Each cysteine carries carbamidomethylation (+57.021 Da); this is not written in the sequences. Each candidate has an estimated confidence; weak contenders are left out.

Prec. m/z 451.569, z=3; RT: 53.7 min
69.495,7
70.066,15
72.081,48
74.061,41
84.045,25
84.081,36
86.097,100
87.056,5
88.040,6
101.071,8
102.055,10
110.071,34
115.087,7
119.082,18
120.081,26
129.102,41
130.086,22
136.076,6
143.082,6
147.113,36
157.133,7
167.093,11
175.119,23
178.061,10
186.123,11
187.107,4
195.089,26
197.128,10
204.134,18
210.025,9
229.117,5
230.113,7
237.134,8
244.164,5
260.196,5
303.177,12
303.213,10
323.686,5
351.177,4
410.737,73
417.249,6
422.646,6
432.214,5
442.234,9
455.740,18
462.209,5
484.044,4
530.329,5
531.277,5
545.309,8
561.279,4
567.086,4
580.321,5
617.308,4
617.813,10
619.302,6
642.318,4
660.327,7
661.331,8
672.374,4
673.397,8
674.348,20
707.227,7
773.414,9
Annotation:
- y1 +R, 175.119
- y2 +Q, 303.177
- y4 +IE, 545.309
- y5 +E, 674.348
- y6 +V, 773.414
- y7(2+) +H, 455.740
- b2 +TQ, 230.113
- y10-NH3(2+), 617.813
- a1, 74.061
- int NVH, 351.177
- V immonium, 72.081
- E-H2O immonium, 84.045
- L/I immonium, 86.097
- N immonium, 87.056
- Q immonium, 101.071
- E immonium, 102.055
- H immonium, 110.071
Suggested sequence: TQNVHVEIEQR - 99%
PTMs: none | Elemental formula: C56H93N19O20 | Theoretical neutral mass: 1351.6844 Da | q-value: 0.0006 | Observed mass: 1351.685 Da | Residues the ladder does not order: T1-Q2, N3-V4, I8-E9

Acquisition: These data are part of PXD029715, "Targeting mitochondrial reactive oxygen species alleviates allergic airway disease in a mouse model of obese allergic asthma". Species in the dataset: Bos taurus and Mus musculus. Conditions of this sample: material: lung tissue; extract: DCP-Bio1 pull-down of cysteine-sulfenylated proteins. Digestion of the proteins employed trypsin. The instrument used was Q Exactive Plus.